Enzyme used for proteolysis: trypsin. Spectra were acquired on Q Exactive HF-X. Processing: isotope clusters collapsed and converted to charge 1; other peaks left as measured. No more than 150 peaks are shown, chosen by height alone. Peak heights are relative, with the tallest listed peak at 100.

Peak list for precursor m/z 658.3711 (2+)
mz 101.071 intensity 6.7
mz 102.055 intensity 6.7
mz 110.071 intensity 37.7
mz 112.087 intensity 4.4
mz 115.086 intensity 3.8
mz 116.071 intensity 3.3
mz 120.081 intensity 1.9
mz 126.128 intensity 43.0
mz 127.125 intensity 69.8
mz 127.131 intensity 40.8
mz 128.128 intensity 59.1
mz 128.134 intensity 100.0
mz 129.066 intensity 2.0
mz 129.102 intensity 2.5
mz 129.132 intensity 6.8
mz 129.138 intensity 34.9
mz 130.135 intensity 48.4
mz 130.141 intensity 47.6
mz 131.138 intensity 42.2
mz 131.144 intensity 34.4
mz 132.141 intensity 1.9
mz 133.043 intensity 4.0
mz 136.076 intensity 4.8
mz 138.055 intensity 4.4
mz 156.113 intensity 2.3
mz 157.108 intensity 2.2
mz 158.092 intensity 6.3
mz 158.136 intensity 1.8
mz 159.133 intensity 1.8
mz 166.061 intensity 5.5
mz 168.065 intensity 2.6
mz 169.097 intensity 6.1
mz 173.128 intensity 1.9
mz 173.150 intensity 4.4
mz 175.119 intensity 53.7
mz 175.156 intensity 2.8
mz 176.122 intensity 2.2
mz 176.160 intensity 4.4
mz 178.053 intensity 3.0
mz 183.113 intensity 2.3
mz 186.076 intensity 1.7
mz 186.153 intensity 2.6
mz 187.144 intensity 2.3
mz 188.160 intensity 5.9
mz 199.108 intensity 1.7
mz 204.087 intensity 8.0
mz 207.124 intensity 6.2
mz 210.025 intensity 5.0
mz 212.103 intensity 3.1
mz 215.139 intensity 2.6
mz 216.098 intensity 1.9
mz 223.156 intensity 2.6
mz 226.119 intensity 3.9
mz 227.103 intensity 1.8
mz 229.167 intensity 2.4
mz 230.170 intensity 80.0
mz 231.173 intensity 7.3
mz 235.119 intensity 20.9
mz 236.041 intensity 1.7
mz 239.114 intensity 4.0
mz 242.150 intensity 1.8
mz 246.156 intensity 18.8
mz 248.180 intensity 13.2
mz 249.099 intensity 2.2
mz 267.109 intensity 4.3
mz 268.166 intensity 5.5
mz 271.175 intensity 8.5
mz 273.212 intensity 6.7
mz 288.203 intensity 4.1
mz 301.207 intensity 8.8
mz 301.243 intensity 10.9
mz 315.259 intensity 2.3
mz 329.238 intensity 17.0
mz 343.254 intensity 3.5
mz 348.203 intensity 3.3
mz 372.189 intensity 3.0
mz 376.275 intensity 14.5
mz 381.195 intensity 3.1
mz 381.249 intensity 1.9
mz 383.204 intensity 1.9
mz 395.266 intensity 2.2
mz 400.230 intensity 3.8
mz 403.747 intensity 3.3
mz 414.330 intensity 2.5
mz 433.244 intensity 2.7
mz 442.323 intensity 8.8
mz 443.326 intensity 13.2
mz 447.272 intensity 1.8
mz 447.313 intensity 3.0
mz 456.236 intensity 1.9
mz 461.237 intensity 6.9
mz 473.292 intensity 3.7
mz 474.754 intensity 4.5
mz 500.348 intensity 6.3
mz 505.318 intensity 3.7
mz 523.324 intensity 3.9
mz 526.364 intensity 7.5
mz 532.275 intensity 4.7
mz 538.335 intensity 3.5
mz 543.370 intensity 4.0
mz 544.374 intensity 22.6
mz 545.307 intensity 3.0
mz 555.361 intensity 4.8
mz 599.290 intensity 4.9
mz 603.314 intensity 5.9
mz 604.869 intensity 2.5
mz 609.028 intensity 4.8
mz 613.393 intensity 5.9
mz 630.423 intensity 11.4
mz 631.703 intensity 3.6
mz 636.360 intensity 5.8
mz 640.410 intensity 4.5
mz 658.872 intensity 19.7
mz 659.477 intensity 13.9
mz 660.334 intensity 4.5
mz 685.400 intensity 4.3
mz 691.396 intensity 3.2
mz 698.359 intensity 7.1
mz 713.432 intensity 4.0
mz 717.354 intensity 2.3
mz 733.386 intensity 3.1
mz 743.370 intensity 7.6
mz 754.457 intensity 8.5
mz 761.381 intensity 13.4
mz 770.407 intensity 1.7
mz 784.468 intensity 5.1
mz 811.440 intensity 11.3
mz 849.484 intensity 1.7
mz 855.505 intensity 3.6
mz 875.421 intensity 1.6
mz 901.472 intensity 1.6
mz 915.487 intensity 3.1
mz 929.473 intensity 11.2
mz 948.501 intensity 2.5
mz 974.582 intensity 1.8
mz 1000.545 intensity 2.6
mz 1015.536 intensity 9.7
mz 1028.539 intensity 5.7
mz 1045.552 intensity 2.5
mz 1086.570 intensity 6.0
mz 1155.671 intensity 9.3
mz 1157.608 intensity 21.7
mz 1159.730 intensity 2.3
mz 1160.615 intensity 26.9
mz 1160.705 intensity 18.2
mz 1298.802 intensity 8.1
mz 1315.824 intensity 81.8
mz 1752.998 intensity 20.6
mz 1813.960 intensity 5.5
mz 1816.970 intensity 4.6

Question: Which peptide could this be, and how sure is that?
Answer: [TMT6plex]-AC[Carbamidomethyl]AAGTPAVIR, 99%

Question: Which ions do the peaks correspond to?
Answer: 112.087 -> R-NH3 immonium | 126.128 -> reporter | 127.125 -> reporter | 127.131 -> reporter | 128.128 -> reporter | 128.134 -> reporter | 129.132 -> reporter | 129.138 -> reporter | 130.135 -> reporter | 130.141 -> reporter | 131.138 -> reporter | 131.144 -> reporter | 132.141 -> reporter isotope | 133.043 -> C(cam) immonium | 157.108 -> y1-H2O | 158.092 -> y1-NH3 | 175.119 -> y1 | 176.122 -> y1 isotope | 230.170 -> intact tag | 231.173 -> intact tag isotope | 271.175 -> y2-NH3 | 273.212 -> a1 | 288.203 -> y2 | 301.207 -> b1 | 433.244 -> a2 | 461.237 -> b2 | 532.275 -> b3 | 538.335 -> y5-NH3 | 555.361 -> y5 | 603.314 -> b4 | 660.334 -> b5 | 713.432 -> y7 | 733.386 -> a6 | 743.370 -> b6-H2O | 761.381 -> b6 | 784.468 -> y8 | 855.505 -> y9 | 901.472 -> a8 | 929.473 -> b8 | 1000.545 -> a9 | 1015.536 -> y10 | 1028.539 -> b9

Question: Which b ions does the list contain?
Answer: b1, b2, b3, b4, b5, b6, b8 and b9.

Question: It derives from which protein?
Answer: Host cell factor 1 (HCFC1, P51610), residues 1138 to 1148.